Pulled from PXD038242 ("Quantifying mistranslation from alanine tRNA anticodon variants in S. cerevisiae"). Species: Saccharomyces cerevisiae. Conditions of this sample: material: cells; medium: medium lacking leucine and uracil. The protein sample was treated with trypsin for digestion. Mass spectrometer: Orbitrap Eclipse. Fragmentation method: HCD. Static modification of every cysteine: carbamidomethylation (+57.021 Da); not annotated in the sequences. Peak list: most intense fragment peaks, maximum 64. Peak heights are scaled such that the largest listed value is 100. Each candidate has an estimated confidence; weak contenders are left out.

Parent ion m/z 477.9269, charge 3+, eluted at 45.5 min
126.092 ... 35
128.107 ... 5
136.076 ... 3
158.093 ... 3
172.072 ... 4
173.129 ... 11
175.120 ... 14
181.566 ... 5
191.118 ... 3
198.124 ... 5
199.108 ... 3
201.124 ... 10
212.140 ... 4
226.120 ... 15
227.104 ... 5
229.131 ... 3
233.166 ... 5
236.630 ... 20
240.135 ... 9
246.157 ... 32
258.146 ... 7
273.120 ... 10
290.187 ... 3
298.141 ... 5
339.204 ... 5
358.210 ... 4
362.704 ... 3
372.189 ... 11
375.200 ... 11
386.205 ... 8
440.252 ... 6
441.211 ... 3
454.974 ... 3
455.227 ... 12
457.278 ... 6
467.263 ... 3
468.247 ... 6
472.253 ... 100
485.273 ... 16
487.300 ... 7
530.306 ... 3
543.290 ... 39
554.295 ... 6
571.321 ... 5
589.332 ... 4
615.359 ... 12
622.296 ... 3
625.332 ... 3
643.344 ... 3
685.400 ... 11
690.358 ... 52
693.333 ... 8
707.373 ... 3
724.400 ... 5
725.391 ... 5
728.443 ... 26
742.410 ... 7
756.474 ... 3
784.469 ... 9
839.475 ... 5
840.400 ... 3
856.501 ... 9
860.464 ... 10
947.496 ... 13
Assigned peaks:
175.120 y1
246.157 y2
375.200 y3
472.253 y4
236.630 y4^2+
543.290 y5
690.358 y6
860.464 y7
947.496 y8
201.124 b2
258.146 b3
372.189 b4
485.273 b5
742.410 b7
158.093 y1-17
229.131 y2-17
455.227 y4-17
240.135 b3-18
467.263 b5-18
468.247 b5-17
554.295 b6-18
724.400 b7-18
725.391 b7-17
362.704 b7-18^2+
173.129 a2
457.278 a5
172.072 internal GN
199.108 internal PE-28
227.104 internal PE
273.120 internal TGN
298.141 internal APE
386.205 internal TGNI
126.092 immonium K(ac)-17
Proposed peptide: VTGNISK[Acetyl]FAPEAR
Certainty: very strong
Runners-up: none
Theoretical neutral mass: 1430.7518 Da; Precursor error: +4.9 ppm; Bond coverage: 11 of 12; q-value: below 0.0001; Protein: Acetolactate synthase catalytic subunit, mitochondrial (ILV2, P07342); Measured neutral mass: 1430.759 Da